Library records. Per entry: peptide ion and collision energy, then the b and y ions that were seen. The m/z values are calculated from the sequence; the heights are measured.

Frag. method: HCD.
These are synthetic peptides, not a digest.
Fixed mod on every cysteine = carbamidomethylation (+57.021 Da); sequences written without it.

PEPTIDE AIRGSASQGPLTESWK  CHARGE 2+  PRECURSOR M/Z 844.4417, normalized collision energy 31
* [147.113, 809] = y1
* [333.192, 779] = y2
* [341.230, 210] = b3
* [414.720, 140] = b9^2+
* [420.224, 999] = y3
* [459.240, 70] = y8^2+
* [463.246, 210] = b10^2+
* [485.283, 70] = b5
* [519.788, 80] = b11^2+
* [549.267, 360] = y4
* [556.320, 220] = b6
* [570.312, 180] = b12^2+
* [643.352, 220] = b7
* [650.314, 460] = y5
* [763.398, 80] = y6
* [771.411, 709] = b8
* [828.432, 999] = b9
* [860.451, 150] = y7
* [917.473, 330] = y8
* [1038.569, 649] = b11
* [1132.563, 110] = y10
* [1139.617, 270] = b12
* [1268.659, 739] = b13
* [1347.654, 120] = y13
* [1355.691, 749] = b14
* [1541.771, 230] = b15

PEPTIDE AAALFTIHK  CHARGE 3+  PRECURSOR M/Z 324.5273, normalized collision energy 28
* [143.081, 569] = b2
* [147.113, 120] = y1
* [214.119, 150] = b3
* [284.172, 849] = y2
* [323.190, 110] = y5^2+
* [327.203, 30] = b4
* [379.732, 110] = y6^2+
* [397.256, 200] = y3
* [415.250, 60] = y7^2+
* [498.303, 539] = y4
* [645.372, 999] = y5
* [758.456, 250] = y6
* [829.493, 40] = y7

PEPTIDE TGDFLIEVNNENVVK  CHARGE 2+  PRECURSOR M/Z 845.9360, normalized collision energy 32
* [147.113, 100] = y1
* [159.076, 90] = b2
* [246.181, 120] = y2
* [274.103, 999] = b3
* [345.250, 50] = y3
* [421.172, 340] = b4
* [459.293, 210] = y4
* [534.256, 450] = b5
* [588.335, 80] = y5
* [647.340, 90] = b6
* [702.378, 120] = y6
* [776.383, 40] = b7
* [816.421, 390] = y7
* [875.451, 20] = b8
* [915.489, 390] = y8
* [1044.532, 909] = y9
* [1157.616, 859] = y10
* [1270.700, 260] = y11
* [1445.691, 20] = b13